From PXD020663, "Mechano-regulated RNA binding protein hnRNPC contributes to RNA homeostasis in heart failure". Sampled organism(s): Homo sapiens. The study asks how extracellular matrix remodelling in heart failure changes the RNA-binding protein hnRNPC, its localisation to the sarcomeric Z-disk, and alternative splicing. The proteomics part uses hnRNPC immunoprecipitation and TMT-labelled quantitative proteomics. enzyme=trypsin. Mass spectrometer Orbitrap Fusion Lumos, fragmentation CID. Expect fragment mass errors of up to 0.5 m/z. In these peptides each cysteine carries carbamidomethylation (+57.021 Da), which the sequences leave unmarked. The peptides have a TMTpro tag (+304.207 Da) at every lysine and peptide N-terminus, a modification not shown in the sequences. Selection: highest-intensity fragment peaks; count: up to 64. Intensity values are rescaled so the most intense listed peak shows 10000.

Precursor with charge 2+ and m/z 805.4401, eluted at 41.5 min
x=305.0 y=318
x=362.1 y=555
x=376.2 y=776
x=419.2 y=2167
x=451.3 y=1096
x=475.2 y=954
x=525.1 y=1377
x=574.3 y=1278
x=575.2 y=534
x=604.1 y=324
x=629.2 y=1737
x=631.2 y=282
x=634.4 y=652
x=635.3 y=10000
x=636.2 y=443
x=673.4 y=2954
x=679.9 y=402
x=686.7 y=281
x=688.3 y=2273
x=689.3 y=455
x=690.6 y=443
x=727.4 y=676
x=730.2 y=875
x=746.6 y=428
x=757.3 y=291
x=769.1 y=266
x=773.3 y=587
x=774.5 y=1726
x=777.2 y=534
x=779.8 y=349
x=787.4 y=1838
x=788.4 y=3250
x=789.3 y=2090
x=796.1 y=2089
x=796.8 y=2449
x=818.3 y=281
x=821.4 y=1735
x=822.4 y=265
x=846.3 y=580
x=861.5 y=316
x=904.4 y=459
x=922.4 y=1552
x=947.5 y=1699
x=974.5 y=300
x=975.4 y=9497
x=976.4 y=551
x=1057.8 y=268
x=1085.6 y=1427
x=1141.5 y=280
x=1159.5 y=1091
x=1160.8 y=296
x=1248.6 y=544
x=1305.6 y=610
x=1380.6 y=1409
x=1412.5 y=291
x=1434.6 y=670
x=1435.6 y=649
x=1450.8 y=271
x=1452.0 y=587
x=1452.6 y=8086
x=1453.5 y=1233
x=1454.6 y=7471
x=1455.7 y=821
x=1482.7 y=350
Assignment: GYYTGEPSK
Probability correct: 99%
Modified residues: only the fixed ones; Elemental formula: C61[13C]14H114N12[15N]4O22; Theoretical neutral mass: 1608.8645 Da; Precursor mass error: +0.7 ppm; Source protein: Glutathione S-transferase 3, mitochondrial (MGST3, O14880); Measured neutral mass: 1608.866 Da; Specificity: one end was not made by the enzyme; Residues whose order the peaks leave open: P7-S8
Explained peaks: 451.3 is y1 +K | 635.3 is y3 +PS | 821.4 is y5 +GE | 922.4 is y6 +T | 1085.6 is y7 +Y | 1248.6 is y8 +Y | 362.1 is b1 +G | 525.1 is b2 +Y | 688.3 is b3 +Y | 846.3 is b5 +TG | 975.4 is b6 +E | 1159.5 is b8 +PS | 904.4 is y6-H2O | 1141.5 is b8-H2O | 818.3 is a5 | 796.1 is p-H2O++ | 636.2 is y3 isotope | 689.3 is b3 isotope | 822.4 is y5 isotope | 976.4 is b6 isotope